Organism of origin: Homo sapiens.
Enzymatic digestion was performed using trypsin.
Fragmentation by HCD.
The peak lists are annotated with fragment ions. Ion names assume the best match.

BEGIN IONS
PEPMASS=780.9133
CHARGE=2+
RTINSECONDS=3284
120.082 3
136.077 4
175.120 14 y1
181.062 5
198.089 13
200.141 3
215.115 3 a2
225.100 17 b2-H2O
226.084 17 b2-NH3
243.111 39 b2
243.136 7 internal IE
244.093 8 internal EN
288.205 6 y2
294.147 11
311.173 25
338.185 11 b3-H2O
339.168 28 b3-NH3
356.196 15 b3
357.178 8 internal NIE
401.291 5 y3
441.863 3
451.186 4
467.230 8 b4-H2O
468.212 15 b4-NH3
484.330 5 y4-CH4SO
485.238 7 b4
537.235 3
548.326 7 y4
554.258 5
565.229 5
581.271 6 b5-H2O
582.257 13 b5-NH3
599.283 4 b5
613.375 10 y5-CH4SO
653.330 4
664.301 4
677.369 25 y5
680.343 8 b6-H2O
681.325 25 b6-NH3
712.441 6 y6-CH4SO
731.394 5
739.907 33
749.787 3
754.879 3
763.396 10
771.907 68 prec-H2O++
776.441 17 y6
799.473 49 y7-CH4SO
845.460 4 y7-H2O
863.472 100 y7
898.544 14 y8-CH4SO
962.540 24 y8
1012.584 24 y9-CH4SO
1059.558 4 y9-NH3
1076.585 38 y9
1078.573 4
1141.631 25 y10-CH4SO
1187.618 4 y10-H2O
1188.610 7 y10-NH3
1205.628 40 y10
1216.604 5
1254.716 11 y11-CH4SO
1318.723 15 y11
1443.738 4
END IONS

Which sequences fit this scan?
QNIENVSVEM(ox)LLR 99%

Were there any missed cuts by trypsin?
Count: 0.

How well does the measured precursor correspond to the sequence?
With a calculated m/z of 780.9061, the error comes to +9.2 ppm.

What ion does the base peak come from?
That's y7 at m/z 863.472, in other words the last 7 residues (SVEMLLR), charge 1+.